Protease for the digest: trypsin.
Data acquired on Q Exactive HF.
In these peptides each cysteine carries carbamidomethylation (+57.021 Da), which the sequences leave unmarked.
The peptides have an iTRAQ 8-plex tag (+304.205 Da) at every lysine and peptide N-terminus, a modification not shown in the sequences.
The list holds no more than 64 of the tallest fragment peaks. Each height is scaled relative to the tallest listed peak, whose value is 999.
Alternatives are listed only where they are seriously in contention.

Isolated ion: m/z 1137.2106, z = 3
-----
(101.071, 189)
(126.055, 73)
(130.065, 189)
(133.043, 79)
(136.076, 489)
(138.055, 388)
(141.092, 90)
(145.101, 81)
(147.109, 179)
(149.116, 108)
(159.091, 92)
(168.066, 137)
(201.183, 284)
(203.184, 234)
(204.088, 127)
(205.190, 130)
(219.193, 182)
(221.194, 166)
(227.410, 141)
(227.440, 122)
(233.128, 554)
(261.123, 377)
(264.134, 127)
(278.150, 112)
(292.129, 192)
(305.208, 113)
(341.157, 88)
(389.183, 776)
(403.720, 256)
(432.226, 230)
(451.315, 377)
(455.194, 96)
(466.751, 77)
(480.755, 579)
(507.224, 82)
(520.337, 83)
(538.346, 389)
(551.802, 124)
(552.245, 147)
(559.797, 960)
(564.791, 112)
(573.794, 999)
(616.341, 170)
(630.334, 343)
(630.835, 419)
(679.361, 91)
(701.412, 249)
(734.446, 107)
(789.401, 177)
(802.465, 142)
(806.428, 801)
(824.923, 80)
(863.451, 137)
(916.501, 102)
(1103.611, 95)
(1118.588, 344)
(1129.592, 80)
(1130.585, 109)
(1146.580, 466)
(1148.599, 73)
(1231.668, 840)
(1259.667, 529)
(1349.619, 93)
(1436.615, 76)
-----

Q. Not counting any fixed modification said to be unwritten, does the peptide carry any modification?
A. Negative.

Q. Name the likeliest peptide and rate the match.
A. TREDGPWIPYQYYSGSCENTYSK
ID confidence: 0.99
Could also be: n/a

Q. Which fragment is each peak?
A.
y_1: 451.315
y_2: 538.346
y_3: 701.412
y_4: 802.465
y_5: 916.501
y_9: 1349.619
b_4: 806.428
b_4^2: 403.720
b_5: 863.451
b_5^2: 432.226
b_6^2: 480.755
b_7: 1146.580
b_7^2: 573.794
b_8: 1259.667
b_8^2: 630.334
y_2-H2O: 520.337
b_4-NH3: 789.401
b_7-H2O^2: 564.791
a_7: 1118.588
a_8: 1231.668
PY-CO internal: 233.128
PY internal: 261.123
YQ-CO internal: 264.134
YQ internal: 292.129
GPW internal: 341.157
PYQ internal: 389.183
YQY internal: 455.194
PYQY internal: 552.245
imm Q: 101.071
imm C(cam): 133.043
imm Y: 136.076
imm W: 159.091
b_8^2 iso1: 630.835

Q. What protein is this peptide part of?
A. Laminin subunit gamma-1 (LAMC1, A0A452EL69), residues 165 to 187.

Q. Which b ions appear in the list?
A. b4, b5, b6, b7 and b8.

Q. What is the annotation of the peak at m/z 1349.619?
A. Assignment for m/z 1349.619: y_9, i.e. the last 9 residues (GSCENTYSK), charge 1+.